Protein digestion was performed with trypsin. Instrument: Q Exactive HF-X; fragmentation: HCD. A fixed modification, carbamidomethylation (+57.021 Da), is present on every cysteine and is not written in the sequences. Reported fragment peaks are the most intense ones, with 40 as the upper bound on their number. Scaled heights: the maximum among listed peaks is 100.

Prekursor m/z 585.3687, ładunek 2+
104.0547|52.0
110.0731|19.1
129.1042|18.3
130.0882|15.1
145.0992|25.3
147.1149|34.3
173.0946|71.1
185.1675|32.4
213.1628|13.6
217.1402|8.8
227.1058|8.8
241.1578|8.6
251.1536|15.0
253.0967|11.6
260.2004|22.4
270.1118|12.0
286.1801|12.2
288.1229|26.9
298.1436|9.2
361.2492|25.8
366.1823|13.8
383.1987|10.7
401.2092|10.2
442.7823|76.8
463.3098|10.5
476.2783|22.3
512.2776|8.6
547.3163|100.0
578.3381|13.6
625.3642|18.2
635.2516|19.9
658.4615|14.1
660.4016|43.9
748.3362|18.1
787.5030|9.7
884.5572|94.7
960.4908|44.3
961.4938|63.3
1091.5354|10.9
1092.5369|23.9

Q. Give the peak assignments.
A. {"y1": 147.1149, "y2": 260.2004, "y6": 658.4615, "y7": 787.5030, "y8": 884.5572, "y8^2": 442.7823, "b2": 173.0946, "b3": 286.1801, "b5": 512.2776, "y1-H2O": 129.1042, "y1-NH3": 130.0882, "a2": 145.0992, "internal PEA": 298.1436, "internal PEATLL": 625.3642}

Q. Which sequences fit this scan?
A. TAIPEATLLLK
Conf.: confident, 99%

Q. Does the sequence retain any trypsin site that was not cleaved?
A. It has none.